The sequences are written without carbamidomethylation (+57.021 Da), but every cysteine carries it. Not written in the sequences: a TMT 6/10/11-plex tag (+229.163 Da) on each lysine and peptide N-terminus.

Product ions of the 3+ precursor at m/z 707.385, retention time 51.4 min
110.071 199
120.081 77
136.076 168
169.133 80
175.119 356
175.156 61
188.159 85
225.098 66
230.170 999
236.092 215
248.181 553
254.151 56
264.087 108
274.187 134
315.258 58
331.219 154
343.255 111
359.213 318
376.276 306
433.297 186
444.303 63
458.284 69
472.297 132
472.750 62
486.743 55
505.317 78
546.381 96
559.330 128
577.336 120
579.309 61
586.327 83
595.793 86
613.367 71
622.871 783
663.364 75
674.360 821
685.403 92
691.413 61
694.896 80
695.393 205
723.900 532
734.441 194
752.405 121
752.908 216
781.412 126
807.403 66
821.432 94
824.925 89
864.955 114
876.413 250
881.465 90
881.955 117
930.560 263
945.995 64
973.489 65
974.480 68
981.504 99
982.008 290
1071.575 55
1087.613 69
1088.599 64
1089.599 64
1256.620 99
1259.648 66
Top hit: EISN(deam)SDGTRPVGMLGK
Conf.: secure
Modified residues: deamidation on N4; Molecular formula: C84[13C]8H156N22[15N]2O30S; Calculated mass: 2119.1349 Da; Matched intensity: 53%; Protein's organism: Homo sapiens; Order taken from the database: S5-D6, G7-R9, P10-V11, G12-M13
Peak labels: y1 = 376.276 | y2 = 433.297 | y3 = 546.381 | y5 = 734.441 | y7 = 930.560 | y10^2 = 622.871 | y12^2 = 723.900 | y13^2 = 781.412 | y14^2 = 824.925 | y15^2 = 881.465 | b1 = 359.213 | b2 = 472.297 | b3 = 559.330 | b4 = 674.360 | b6 = 876.413 | b9^2 = 595.793 | a1 = 331.219 | a2 = 444.303 | PVG internal = 254.151 | cleaved tag = 230.170

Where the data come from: The study's record names Homo sapiens and Mus musculus. The protease here was trypsin. Acquired with HCD fragmentation.